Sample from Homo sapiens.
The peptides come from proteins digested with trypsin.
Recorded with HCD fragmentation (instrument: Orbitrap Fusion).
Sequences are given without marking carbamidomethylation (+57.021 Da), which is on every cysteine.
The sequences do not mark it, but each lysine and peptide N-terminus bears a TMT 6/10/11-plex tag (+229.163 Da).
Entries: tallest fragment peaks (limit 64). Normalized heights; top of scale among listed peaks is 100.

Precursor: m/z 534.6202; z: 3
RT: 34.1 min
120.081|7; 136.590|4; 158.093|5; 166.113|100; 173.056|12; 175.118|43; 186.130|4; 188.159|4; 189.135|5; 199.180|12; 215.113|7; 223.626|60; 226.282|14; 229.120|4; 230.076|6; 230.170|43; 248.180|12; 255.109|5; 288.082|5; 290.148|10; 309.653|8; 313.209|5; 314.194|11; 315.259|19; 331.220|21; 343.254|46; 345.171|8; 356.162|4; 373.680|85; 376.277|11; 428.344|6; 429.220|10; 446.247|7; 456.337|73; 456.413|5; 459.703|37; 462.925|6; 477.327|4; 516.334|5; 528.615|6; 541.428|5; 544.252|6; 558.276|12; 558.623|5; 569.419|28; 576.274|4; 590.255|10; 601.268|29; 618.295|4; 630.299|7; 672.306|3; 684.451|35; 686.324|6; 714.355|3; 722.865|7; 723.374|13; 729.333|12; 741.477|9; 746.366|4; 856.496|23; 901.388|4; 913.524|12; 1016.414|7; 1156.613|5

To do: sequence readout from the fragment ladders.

Neutral precursor mass: 1600.839 Da, from m/z 534.6202 at charge 3+.

The y-ion series, read from the C-terminus, with a start of 19.018 (water plus a proton):
y1 175.118: +156.100 = R
y2 331.220: +156.102 = R
y3 446.247: +115.027 = D
y5 618.295: +172.048 = possibly D + G
From the final y ion to the full peptide (MH+): 983.55 = a stretch that the mass alone does not identify

Reading the b ions from the N-terminus, with a proton (1.007) as the start:
b1 343.254: +342.247 = L/I with the terminal +229.16
b2 456.337: +113.083 = L/I
b3 569.419: +113.082 = L/I
b4 684.451: +115.032 = D
b5 741.477: +57.026 = G
b6 856.496: +115.019 = D
b7 913.524: +57.028 = G
b ion 1156.613: +243.089 = possibly D + Q, or E + N, or G + W
What remains between the final b ion and the whole peptide (MH+, less water)? 427.22 = a stretch that the mass alone does not identify

Given the precursor mass, the b ion at 913.524 and the y ion at 618.295 break bonds that are 71.03 apart: A

The steps fix LLLDGDGA[gap 172.048]DRR, where a mass stands for residues that they leave open. Each L may be isoleucine.

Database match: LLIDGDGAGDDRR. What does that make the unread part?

The gap of 172.048 is GD, calculated 172.048.
Peptide mass: 1600.837 Da (calculated).

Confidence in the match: 99%
What each peak is:
158.093: y1-17
166.113: y2^2
173.056: DG internal
175.118: y1
215.113: y3-17^2
223.626: y3^2
229.120: ID internal
230.076: GDG internal
230.170: whole tag
288.082: DGD internal
309.653: y5^2
313.209: y2-18
314.194: y2-17
315.259: a1
331.220: y2
343.254: b1
345.171: y6^2
373.680: y7^2
428.344: a2
429.220: y3-17
446.247: y3
456.337: b2
459.703: y9^2
528.615: prec-18^3
541.428: a3
544.252: y4-17
569.419: b3
601.268: y5-17
618.295: y5
630.299: y12^2
672.306: y6-17
684.451: b4
729.333: y7-17
741.477: b5
856.496: b6
901.388: y9-17
913.524: b7
1016.414: y10-17
1156.613: b10